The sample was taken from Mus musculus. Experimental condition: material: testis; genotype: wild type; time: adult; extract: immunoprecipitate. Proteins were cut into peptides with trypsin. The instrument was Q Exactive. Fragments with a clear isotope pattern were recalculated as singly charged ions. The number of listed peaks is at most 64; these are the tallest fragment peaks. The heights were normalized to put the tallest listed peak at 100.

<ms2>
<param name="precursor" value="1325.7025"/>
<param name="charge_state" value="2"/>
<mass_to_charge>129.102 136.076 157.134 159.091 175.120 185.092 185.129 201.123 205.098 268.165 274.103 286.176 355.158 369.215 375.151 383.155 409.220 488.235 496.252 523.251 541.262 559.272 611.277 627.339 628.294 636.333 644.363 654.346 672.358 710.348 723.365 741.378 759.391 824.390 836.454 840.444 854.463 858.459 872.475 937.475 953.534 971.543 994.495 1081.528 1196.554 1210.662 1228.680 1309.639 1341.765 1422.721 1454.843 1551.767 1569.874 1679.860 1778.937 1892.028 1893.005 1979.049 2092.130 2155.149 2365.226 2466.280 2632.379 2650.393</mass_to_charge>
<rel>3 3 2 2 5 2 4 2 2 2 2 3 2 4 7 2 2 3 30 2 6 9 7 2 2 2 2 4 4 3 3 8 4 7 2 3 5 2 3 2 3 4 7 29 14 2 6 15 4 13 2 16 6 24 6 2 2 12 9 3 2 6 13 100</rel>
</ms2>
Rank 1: ALTTGDISLVKELLDSGINVDSSFR
Reliability: confident
Calculated mass: 2649.3861 Da
Mass error: +1.6 ppm
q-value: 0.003
Organism: Mus musculus
Stretches of unproven order: A1-L2, T4-D6, S23-F24
Interpreted peaks: 157.134 a2 | 175.120 y1 | 185.129 b2 | 201.123 internal IS | 268.165 b3-H2O | 274.103 internal TGD | 286.176 b3 | 369.215 b4-H2O | 375.151 internal TTGD | 409.220 y3 | 496.252 y4 | 541.262 b6-H2O | 559.272 b6 | 611.277 y5 | 644.363 a7 | 654.346 b7-H2O | 672.358 b7 | 710.348 y6 | 741.378 b8-H2O | 759.391 b8 | 824.390 y7 | 854.463 b9-H2O | 872.475 b9 | 937.475 y8 | 953.534 b10-H2O | 971.543 b10 | 994.495 y9 | 1081.528 y10 | 1196.554 y11 | 1210.662 b12-H2O | 1228.680 b12 | 1309.639 y12 | 1341.765 b13 | 1422.721 y13 | 1454.843 b14 | 1551.767 y14 | 1569.874 b15 | 1679.860 y15 | 1778.937 y16 | 1892.028 y17 | 1979.049 y18 | 2092.130 y19 | 2155.149 b21 | 2365.226 y22 | 2466.280 y23 | 2650.393 precursor